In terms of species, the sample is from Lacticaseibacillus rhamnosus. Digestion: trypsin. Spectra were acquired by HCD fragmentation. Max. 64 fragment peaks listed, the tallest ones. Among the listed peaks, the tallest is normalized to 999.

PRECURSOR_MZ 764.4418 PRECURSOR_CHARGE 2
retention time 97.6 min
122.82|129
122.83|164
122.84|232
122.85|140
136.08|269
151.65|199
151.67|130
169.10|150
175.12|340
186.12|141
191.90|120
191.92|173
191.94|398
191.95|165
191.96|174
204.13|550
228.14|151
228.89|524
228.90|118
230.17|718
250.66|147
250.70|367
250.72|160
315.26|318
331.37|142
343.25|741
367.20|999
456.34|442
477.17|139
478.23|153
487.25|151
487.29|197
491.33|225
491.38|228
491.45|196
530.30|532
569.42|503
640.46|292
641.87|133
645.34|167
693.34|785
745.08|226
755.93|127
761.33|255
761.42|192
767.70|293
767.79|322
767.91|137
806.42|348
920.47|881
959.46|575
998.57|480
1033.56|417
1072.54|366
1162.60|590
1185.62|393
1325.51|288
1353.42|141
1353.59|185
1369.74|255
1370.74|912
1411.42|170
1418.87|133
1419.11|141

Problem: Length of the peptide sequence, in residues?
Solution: Residues: 12.

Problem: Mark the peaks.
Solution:
y1: 175.12
y5: 530.30
y6: 645.34
y9: 959.46
y10: 1072.54
y11: 1185.62
b1: 343.25
b2: 456.34
b3: 569.42
b4: 640.46
b7: 998.57
a1: 315.26
prec-NH3^2: 755.93
tag ion: 230.17

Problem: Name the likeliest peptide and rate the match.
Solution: [TMT6plex]-LLLANEDANVAR (prob. 99%)

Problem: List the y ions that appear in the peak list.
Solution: y1, y5, y6, y9, y10 and y11.